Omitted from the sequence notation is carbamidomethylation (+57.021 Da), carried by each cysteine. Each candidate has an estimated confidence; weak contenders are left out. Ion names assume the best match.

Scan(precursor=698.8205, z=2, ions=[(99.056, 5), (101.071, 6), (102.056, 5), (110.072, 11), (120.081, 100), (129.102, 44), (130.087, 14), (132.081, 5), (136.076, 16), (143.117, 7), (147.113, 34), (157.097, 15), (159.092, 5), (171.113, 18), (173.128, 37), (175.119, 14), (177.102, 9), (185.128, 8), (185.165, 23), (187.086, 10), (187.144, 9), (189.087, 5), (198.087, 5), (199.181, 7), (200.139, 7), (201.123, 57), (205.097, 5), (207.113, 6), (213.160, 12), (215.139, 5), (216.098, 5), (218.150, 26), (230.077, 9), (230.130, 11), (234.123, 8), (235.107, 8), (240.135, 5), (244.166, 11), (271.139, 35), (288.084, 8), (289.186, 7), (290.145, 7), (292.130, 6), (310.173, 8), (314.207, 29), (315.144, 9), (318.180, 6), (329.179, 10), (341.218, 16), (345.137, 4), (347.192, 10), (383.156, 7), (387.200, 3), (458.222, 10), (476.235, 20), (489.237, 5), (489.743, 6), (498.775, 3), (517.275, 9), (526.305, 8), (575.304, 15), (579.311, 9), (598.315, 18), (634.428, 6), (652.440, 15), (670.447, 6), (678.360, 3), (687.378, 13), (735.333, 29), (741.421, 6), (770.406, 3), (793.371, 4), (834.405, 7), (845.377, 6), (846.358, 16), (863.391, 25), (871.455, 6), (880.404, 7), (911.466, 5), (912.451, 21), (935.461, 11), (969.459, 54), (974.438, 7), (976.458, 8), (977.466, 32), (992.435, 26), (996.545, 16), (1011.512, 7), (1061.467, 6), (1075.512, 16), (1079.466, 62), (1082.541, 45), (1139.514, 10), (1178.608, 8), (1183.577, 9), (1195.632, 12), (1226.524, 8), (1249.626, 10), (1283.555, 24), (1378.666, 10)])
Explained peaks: 101.07 -> imm Q | 102.06 -> imm E | 120.08 -> imm F | 129.10 -> y1-H2O | 130.09 -> y1-NH3 | 143.12 -> a2 | 147.11 -> y1 | 171.11 -> b2 | 200.14 -> y2-H2O | 201.12 -> y2-NH3 | 218.15 -> y2 | 292.13 -> internal GFS | 318.18 -> b3 | 329.18 -> y3-H2O | 345.14 -> internal SEQ | 347.19 -> y3 | 387.20 -> b4-H2O | 458.22 -> y4-H2O | 476.24 -> y4 | 575.30 -> y5 | 735.33 -> y6 | 845.38 -> y7-H2O | 846.36 -> y7-NH3 | 863.39 -> y7 | 992.44 -> y8 | 1079.47 -> y9 | 1226.52 -> y10 | 1283.56 -> y11
Interpretation: LGFSEQCVEEAK
Match confidence: good, 90%
Chemical formula: C59H93N15O22S
Theoretical neutral mass: 1395.6340 Da
Error: -5.4 ppm
Share of listed intensity explained: 42%
Bonds covered: 11 of 11
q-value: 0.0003
Protein match: Succinate--CoA ligase [ADP-forming] subunit beta, mitochondrial (SMACR_00014, A0A8S8ZFW9)
Location: 210-221
Species: Sordaria macrospora
Observed mass: 1395.626 Da
Residues whose order the peaks leave open: none

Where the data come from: Organism of origin: Sordaria macrospora. Recorded for this sample: material: mycelium; medium: biomalt maize medium (BMM), liquid; time: 3 days growth; extract: anti-TagRFP-T pulldown, in-gel tryptic digest. The digestion used trypsin. The peptides were measured on Q Exactive HF. Processing: isotope clusters collapsed and converted to charge 1; other peaks left as measured.